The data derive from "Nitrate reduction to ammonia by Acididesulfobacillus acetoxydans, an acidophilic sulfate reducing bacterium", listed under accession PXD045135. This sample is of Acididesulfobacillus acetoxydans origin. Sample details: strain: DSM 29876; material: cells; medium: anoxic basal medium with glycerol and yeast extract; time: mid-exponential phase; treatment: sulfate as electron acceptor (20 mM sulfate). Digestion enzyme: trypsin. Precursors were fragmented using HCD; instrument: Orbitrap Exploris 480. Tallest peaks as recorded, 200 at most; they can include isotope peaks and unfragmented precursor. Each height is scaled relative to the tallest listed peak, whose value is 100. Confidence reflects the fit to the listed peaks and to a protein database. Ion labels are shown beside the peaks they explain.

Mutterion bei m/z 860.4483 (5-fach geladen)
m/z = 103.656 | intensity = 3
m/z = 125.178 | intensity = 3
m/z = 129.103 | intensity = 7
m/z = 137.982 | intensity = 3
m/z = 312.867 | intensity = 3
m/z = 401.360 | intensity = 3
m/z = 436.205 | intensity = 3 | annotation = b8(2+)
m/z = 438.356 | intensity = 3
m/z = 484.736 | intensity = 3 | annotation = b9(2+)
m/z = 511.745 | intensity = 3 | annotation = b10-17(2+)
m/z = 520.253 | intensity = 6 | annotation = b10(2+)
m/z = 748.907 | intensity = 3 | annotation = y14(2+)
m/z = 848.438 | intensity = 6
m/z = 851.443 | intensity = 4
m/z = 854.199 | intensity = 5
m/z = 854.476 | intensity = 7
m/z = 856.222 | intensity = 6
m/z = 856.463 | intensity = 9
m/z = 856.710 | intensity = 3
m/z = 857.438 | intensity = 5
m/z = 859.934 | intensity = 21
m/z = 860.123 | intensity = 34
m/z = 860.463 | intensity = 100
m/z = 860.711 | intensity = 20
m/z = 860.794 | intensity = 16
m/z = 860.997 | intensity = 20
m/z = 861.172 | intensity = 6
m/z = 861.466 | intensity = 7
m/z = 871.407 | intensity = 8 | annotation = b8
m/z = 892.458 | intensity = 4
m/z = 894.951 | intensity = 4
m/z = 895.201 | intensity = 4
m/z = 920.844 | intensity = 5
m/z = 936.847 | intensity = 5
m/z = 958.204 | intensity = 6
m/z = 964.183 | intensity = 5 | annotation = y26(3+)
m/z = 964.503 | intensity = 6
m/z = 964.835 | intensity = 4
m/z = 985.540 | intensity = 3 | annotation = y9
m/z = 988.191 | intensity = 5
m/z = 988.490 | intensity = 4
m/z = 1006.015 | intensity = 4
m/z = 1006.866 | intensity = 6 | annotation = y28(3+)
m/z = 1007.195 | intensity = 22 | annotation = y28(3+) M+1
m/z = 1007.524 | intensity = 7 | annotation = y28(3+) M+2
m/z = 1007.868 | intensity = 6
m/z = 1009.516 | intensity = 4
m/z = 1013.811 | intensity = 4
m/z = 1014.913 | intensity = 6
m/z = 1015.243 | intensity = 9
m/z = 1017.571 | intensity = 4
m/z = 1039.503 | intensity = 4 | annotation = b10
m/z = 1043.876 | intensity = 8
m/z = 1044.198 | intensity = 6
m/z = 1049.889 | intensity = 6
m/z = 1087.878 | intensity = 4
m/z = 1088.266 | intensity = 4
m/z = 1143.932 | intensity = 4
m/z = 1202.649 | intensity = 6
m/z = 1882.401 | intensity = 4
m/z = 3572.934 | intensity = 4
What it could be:
1. AGERNTNQPALQGASQALDQFKYEIANQLGVQLGGDRPSR	tentative